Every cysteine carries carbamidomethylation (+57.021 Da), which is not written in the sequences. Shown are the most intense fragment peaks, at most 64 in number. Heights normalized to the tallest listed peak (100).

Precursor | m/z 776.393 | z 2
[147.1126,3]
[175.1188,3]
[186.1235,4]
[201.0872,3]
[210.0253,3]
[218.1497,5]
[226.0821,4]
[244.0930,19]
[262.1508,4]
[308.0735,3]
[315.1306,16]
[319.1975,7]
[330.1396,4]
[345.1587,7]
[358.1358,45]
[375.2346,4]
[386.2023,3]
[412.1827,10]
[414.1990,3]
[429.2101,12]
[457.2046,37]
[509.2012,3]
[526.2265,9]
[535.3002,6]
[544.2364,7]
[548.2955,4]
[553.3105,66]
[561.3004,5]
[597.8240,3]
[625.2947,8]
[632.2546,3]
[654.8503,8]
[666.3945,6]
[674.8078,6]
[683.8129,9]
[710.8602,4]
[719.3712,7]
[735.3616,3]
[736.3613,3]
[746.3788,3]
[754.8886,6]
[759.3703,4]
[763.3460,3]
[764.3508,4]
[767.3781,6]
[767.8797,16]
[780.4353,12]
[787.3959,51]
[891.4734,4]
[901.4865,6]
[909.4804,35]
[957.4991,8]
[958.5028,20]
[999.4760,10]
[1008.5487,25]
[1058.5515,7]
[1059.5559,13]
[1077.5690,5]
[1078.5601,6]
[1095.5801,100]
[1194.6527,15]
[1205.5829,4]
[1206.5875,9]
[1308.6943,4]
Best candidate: [Carbamyl]-AENVSVENIPHTAK
How sure: highly likely, 90%
Mods: carbamylation on the N-terminus
Theoretical neutral mass: 1550.7689 Da
Source protein: Phosphoglycerate kinase (pgk, A0A916KM93)
Matched peaks:
147.11 y1
218.15 y2
226.08 b2-H2O
244.09 b2
319.20 y3
330.14 a3
358.14 b3
429.21 a4
457.20 b4
526.23 b5-H2O
535.30 y5-H2O
544.24 b5
548.30 y10++
553.31 y5
597.82 y11++
625.29 b6-H2O
654.85 y12++
666.39 y6
710.86 y13-NH3++
719.37 y13++
767.88 prec-NH3++
780.44 y7
891.47 y8-H2O
909.48 y8
999.48 b9
1008.55 y9
1077.57 y10-H2O
1078.56 y10-NH3
1095.58 y10
1194.65 y11
1308.69 y12

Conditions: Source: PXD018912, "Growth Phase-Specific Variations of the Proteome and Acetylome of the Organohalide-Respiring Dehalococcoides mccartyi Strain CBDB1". Origin (species): Dehalococcoides mccartyi CBDB1. enzyme=trypsin.